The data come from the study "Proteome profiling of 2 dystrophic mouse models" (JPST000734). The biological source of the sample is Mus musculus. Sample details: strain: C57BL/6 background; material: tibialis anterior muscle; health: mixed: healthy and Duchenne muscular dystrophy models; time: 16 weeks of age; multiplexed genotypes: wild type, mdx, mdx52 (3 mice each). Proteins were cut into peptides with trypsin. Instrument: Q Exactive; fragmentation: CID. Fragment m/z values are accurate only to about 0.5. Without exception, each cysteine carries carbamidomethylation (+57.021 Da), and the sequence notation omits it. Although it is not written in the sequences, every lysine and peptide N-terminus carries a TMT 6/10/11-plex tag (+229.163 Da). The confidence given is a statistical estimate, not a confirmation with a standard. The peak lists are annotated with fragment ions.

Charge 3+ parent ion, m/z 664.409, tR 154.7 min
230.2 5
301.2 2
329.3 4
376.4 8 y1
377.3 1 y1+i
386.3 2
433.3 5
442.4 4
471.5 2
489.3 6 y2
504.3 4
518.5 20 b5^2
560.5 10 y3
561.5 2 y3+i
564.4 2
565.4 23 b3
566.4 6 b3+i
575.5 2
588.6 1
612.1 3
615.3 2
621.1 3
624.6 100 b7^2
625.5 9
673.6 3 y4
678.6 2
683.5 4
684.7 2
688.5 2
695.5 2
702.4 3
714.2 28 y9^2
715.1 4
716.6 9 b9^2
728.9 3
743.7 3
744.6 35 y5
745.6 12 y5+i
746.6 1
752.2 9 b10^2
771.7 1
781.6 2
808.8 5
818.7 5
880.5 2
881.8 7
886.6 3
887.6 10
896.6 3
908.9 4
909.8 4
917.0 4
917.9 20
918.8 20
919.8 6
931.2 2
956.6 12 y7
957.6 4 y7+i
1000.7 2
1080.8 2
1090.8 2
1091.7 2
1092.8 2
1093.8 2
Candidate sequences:
* GYDLKPDAIAIK [very high]
Molecular formula: C84[13C]12H158N17[15N]3O24; Calculated mass: 1990.2071 Da; Bonds covered: 7 of 11; Protein: Nebulin (Neb, A0A571BF58); Organism: Mus musculus